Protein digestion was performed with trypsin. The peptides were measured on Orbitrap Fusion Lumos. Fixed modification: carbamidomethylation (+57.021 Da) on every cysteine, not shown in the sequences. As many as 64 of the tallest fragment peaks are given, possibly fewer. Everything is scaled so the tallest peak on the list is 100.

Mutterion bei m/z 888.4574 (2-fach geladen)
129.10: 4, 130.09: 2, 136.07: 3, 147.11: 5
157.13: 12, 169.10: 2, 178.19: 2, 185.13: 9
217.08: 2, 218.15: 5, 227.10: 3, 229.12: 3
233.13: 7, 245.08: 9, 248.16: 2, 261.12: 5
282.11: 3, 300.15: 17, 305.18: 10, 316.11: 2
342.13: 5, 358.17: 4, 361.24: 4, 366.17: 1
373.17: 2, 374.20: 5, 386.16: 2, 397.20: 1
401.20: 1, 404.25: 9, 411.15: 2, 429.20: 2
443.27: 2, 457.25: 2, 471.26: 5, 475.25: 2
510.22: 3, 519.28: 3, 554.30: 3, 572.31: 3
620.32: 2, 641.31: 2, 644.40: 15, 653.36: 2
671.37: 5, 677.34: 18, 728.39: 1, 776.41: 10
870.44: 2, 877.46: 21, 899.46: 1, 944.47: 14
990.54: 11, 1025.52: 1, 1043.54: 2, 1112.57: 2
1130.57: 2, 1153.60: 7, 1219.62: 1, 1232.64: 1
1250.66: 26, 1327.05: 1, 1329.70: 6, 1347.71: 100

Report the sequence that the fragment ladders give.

Precursor m/z = 888.4574, charge = 2+, neutral mass = 1774.900 Da.

y series, read from the C-terminus, starting from water plus a proton (19.018):
y1 147.11: +128.09 = K
y2 218.15: +71.04 = A
y3 305.18: +87.03 = S
y4 404.25: +99.07 = V
y5 519.28: +115.03 = D
y6 620.32: +101.04 = T
y7 677.34: +57.02 = G
y8 776.41: +99.07 = V
y9 877.46: +101.05 = T
y10 990.54: +113.08 = L/I
y11 1153.60: +163.06 = Y
y12 1250.66: +97.06 = P
y13 1347.71: +97.05 = P
What remains between the final y ion and the whole peptide (MH+)? 428.20 = a gap, left open

In the b series, reading runs from the N-terminus and begins at a proton (1.007):
b2 185.13: +184.12 = maybe A + L/I; order not shown
b3 300.15: +115.02 = D
b4 429.20: +129.05 = E
b? 899.46: +470.26 = a gap, left open

These singly charged ions give only part of the sequence: <184.12>DEPPYLTVGTDVSAK. Leu and Ile weigh the same, so both are written L.

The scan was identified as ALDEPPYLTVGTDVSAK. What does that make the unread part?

184.12 Da is AL, whose residues add up to 184.121.
Calculated mass 1774.899 Da; observed 1774.900 Da.

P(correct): 0.99
Peak labels: {"129.10": "y1-18", "130.09": "y1-17", "136.07": "imm Y", "147.11": "y1", "157.13": "a2", "185.13": "b2", "217.08": "int TD", "218.15": "y2", "227.10": "int EP", "229.12": "int LD", "233.13": "int PY-28", "245.08": "int DE", "261.12": "int PY", "300.15": "b3", "305.18": "y3", "342.13": "int DEP", "358.17": "int PPY", "373.17": "int VGTD", "374.20": "int PYL", "401.20": "a4", "404.25": "y4", "429.20": "b4", "471.26": "int PPYL", "475.25": "int PYLT", "519.28": "y5", "572.31": "int PPYLT", "620.32": "y6", "671.37": "int PPYLTV", "677.34": "y7", "776.41": "y8", "877.46": "y9", "899.46": "b8", "990.54": "y10", "1153.60": "y11", "1232.64": "y12-18", "1250.66": "y12", "1329.70": "y13-18", "1347.71": "y13"}